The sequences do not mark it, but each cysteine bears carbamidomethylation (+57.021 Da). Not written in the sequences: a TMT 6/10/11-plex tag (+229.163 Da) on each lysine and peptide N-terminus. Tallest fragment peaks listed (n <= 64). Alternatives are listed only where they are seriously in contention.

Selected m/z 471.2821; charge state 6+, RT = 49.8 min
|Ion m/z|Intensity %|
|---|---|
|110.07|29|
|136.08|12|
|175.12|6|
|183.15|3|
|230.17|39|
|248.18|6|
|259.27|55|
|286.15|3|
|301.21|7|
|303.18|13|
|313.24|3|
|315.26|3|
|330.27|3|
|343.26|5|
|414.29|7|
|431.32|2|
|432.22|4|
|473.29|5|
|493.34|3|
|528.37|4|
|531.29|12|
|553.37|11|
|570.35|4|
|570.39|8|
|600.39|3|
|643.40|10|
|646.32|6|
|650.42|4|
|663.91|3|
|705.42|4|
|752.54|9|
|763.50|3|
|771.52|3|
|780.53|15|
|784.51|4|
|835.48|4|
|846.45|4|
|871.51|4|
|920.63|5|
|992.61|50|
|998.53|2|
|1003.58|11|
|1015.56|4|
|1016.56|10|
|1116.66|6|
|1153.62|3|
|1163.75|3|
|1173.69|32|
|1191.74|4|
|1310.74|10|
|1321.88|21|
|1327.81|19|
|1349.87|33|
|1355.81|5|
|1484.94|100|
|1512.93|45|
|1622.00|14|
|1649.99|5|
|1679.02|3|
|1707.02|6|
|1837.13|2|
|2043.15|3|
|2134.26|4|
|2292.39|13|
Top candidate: ALRPLPDKYHGLKDVEQR
Match confidence: almost certain
Other possibilities: n/a
Elemental formula: C119[13C]12H215N32[15N]3O33
Precursor error: -1.6 ppm
Bond coverage: 15 of 17
Protein: Lysine--tRNA ligase (lysS, P37477)
Protein positions: 145-162
Protein's organism: Bacillus subtilis
Fragment ions:
| m/z | ion |
|---|---|
| 175.12 | y1 |
| 303.18 | y2 |
| 432.22 | y3 |
| 531.29 | y4 |
| 646.32 | y5 |
| 1003.58 | y6 |
| 1116.66 | y7 |
| 1173.69 | y8 |
| 1310.74 | y9 |
| 2043.15 | y13 |
| 301.21 | b1 |
| 414.29 | b2 |
| 570.39 | b3 |
| 780.53 | b5 |
| 992.61 | b7 |
| 1349.87 | b8 |
| 1512.93 | b9 |
| 1649.99 | b10 |
| 1707.02 | b11 |
| 2292.39 | b14 |
| 286.15 | y2-NH3 |
| 553.37 | b3-NH3 |
| 650.42 | b4-NH3 |
| 763.50 | b5-NH3 |
| 752.54 | a5 |
| 1321.88 | a8 |
| 1484.94 | a9 |
| 1622.00 | a10 |
| 1679.02 | a11 |
| 473.29 | internal DK |
| 528.37 | internal GLK |
| 570.35 | internal PDK |
| 643.40 | internal GLKD |
| 110.07 | H immonium |
| 136.08 | Y immonium |
| 230.17 | cleaved tag |

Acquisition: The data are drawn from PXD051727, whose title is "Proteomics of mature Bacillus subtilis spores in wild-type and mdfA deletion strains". Sample source (organism): Bacillus subtilis PY79. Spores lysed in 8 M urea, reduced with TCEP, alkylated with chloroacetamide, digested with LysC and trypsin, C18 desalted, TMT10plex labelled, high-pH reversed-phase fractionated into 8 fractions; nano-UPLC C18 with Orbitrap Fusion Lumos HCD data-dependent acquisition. The sample: strain: PY79; material: mature spores; extract: high pH reversed-phase peptide fraction; fraction: 7. The proteins underwent trypsin digestion.